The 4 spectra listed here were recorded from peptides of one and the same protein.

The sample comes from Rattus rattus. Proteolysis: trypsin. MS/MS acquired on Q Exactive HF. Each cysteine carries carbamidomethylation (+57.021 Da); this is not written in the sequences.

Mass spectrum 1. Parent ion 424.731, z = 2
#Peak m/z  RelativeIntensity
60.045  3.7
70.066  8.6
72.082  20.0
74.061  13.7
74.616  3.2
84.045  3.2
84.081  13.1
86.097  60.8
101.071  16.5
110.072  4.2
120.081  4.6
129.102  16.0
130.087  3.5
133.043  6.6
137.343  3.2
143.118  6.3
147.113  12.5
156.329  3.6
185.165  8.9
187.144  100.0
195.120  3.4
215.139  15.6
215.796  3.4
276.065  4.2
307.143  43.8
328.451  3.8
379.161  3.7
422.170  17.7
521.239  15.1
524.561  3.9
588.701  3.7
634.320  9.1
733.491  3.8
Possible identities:
1) TLIVDCK	99%
Peak labels:
187.14 a2
86.10 imm. L/I
307.14 y2
72.08 imm. V
422.17 y3
129.10 y1-H2O
215.14 b2
521.24 y4
74.06 a1
84.08 imm. K-NH3
147.11 y1
634.32 y5
133.04 imm. C(cam)
276.07 internal DC
130.09 y1-NH3

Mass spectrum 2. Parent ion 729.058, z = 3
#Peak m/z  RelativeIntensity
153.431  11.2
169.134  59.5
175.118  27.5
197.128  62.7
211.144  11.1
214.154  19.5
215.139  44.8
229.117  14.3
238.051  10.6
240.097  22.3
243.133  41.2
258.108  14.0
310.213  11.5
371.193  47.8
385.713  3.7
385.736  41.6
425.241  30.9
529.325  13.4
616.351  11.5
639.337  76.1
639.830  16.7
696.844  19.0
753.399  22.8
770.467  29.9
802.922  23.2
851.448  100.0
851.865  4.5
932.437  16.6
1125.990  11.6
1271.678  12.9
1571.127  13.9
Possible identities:
1) LEQLPVLDASFSDLGAPTRR	99%
Peak labels:
851.45 y16 2+
639.34 y12 2+
197.13 internal PV
169.13 internal PV-CO
371.19 b3
215.14 a2
385.74 y7 2+
243.13 b2
425.24 internal PVLD
770.47 y7
175.12 y1
802.92 y15 2+
753.40 y14 2+
240.10 internal EQ-H2O
696.84 y13 2+
229.12 internal LD
258.11 internal EQ
529.33 y4
310.21 internal LPV
211.14 internal LP

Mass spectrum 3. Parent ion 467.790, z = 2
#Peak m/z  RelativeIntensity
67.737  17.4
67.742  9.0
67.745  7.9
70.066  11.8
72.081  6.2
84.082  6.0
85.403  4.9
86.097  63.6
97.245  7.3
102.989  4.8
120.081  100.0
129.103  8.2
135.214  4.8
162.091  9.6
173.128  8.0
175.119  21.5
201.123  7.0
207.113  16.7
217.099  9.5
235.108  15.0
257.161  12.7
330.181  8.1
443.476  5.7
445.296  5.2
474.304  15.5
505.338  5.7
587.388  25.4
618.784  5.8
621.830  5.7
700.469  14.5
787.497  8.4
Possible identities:
1) FSLLTVVR	99%
Peak labels:
120.08 imm. F
86.10 imm. L/I
587.39 y5
175.12 y1
207.11 a2
474.30 y4
235.11 b2
700.47 y6
257.16 y2-NH3
217.10 b2-H2O
787.50 y7
330.18 b3-H2O
173.13 internal SL-CO
201.12 internal SL
72.08 imm. V

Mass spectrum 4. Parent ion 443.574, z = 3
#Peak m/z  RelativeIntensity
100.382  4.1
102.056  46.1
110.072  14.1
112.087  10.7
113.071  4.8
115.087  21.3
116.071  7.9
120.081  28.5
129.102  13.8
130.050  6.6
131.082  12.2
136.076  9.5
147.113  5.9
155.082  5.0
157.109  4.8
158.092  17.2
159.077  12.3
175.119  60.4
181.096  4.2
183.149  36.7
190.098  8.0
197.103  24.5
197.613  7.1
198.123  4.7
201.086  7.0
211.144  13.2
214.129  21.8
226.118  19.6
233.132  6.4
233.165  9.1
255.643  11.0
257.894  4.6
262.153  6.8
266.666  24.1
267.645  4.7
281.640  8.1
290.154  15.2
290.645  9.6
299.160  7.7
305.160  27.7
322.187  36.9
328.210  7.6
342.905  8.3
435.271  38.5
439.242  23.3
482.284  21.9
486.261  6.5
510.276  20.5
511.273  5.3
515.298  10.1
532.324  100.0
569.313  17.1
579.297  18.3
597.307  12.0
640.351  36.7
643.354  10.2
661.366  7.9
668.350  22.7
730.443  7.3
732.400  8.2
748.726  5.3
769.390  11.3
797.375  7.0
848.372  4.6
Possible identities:
1) GRPQASAQ[Deamidated]PIFR	99%
Peak labels:
532.32 y4
175.12 y1
435.27 y3
322.19 y2
640.35 a7
183.15 internal PI-CO
120.08 imm. F
305.16 y2-NH3
197.10 b2-NH3
266.67 y4 2+
439.24 b4
668.35 b7
482.28 a5
214.13 b2
510.28 b5
226.12 internal PQ
579.30 b6-H2O
158.09 y1-NH3
569.31 a6
290.15 b6-H2O 2+
211.14 internal PI
159.08 internal AS
131.08 internal AS-CO
597.31 b6
255.64 b5 2+
112.09 imm. R-NH3
515.30 y4-NH3
290.65 b6-NH3 2+
732.40 y6
661.37 y5
299.16 b6 2+
201.09 internal AQ[Deamidated]
157.11 y1-H2O
198.12 internal PQ-CO

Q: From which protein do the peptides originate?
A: Collagen type XI alpha 2 chain (Col11a2, A0ABK0M6S3, Rattus norvegicus).